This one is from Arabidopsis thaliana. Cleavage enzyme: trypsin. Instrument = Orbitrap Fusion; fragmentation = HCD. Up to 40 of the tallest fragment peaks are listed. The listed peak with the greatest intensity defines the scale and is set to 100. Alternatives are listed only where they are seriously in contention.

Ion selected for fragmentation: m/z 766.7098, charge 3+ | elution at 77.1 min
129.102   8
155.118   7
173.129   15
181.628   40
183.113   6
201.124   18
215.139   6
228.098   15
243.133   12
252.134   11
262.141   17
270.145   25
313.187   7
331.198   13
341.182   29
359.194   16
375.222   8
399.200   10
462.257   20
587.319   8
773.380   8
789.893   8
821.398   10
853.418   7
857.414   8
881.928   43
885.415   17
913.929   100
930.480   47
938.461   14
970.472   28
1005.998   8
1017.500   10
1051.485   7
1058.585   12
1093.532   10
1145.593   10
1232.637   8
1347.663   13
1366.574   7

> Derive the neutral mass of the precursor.
From (m/z − 1.00728) × 3 we get 2297.108 Da.

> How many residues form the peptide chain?
It has 22 residues.

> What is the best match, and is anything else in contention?
LSSAIGGAFM(+15.99)DSSKPEEISLDK (very high)

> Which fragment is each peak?
129.10 = y1-H2O | 173.13 = a2 | 183.11 = b2-H2O | 201.12 = b2 | 215.14 = internal EI-CO | 243.13 = internal EI | 262.14 = y2 | 270.15 = b3-H2O | 313.19 = internal SKP | 331.20 = a4 | 341.18 = b4-H2O | 359.19 = b4 | 375.22 = y3 | 462.26 = y4 | 821.40 = y14++ | 853.42 = y16-CH4SO++ | 881.93 = y17-CH4SO++ | 885.42 = y16++ | 913.93 = y17++ | 930.48 = y8 | 970.47 = y18++ | 1006.00 = y19++ | 1058.59 = y9 | 1145.59 = y10 | 1232.64 = y11 | 1347.66 = y12

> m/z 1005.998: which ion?
Ion: y19++. m/z: 1005.998. Corresponds to the last 19 residues (AIGGAFMDSSKPEEISLDK), charge 2+.

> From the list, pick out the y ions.
y2, y3, y4, y8, y9, y10, y11, y12, y14, y16, y17, y18 and y19.

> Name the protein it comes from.
Auxin transport protein BIG (BIG, Q9SRU2), residues 2771 to 2792; number of other genes with the same peptide: 4.